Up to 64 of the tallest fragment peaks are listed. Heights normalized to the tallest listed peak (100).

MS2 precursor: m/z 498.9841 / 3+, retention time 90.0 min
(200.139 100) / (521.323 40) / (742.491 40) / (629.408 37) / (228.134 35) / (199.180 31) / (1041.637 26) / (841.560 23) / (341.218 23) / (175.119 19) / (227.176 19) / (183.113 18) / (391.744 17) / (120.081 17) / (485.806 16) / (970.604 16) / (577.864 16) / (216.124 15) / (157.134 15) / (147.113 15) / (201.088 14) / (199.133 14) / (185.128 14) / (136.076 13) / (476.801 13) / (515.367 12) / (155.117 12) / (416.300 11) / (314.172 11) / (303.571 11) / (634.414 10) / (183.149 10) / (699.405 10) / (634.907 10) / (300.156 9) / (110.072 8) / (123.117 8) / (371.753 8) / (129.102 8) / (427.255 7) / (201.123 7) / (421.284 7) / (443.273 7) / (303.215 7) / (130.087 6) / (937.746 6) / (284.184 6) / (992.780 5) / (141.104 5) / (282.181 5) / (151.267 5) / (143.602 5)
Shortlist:
  NLLLAEVINVIKR [high, 99%]
Modified residues: none; Formula: C68H123N19O18; Calculated mass: 1493.9293 Da; Species: Bos taurus; Neutral mass: 1493.930 Da; Order not fixed by the main ion series: N1-L2
Matched peaks:
175.119 y1
303.215 y2
416.300 y3
515.367 y4
629.408 y5
742.491 y6
371.753 y6^2
841.560 y7
421.284 y7^2
970.604 y8
485.806 y8^2
1041.637 y9
521.323 y9^2
577.864 y10^2
634.414 y11^2
228.134 b2
341.218 b3
476.801 y8-18^2
200.139 a2
157.134 int LA-28
185.128 int LA
199.180 int LL-28
201.088 int AE
227.176 int LL
300.156 int AEV
314.172 int LAE
427.255 int LLAE

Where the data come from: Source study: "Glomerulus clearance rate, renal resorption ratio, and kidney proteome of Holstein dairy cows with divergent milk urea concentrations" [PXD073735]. Sampled organism(s): Bos taurus. Sample conditions: strain: German Holstein; material: kidney cortex and medulla; medium: total mixed ration, 15% crude protein. Proteins were proteolysed with trypsin. The measurements were made on Q Exactive HF.